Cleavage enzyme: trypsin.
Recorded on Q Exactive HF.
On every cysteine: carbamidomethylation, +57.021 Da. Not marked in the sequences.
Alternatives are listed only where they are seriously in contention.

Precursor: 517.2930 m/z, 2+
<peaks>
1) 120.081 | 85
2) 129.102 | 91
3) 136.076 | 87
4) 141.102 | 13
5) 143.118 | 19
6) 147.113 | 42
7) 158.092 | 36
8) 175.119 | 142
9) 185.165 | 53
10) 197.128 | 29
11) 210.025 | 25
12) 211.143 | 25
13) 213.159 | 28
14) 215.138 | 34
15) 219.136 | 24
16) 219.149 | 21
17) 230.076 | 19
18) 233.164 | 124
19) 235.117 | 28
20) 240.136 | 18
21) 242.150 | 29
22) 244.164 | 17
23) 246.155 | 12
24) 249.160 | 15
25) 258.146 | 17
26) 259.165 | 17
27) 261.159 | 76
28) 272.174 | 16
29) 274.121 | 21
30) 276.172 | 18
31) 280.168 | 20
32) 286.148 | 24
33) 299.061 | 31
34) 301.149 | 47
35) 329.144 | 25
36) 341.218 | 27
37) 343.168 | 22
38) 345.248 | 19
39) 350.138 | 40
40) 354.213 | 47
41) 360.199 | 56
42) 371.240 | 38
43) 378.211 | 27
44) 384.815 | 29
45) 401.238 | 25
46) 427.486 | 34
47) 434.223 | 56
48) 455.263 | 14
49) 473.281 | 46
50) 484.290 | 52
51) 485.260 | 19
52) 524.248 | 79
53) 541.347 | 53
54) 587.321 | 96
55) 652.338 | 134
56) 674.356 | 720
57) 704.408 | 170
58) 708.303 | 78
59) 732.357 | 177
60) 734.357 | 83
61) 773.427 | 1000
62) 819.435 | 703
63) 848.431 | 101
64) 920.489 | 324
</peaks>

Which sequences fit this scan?
LFVSNLNAR 99%

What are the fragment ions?
y7 = 773.427, y6 = 674.356, y8 = 920.489, y1 = 175.119, a2 = 233.164, y5 = 587.321, imm(F) = 120.081, b2 = 261.159, y3 = 360.199, internal VSN = 301.149, y4 = 473.281, y1-17 = 158.092, y7-18(2+) = 378.211, y3-17 = 343.168, y2 = 246.155

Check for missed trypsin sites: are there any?
The peptide contains none.

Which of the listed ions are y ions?
y1, y2, y3, y4, y5, y6, y7 and y8.

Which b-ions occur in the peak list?
b2.

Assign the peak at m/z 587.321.
m/z 587.321 is y5: the last 5 residues (NLNAR), charge 1+.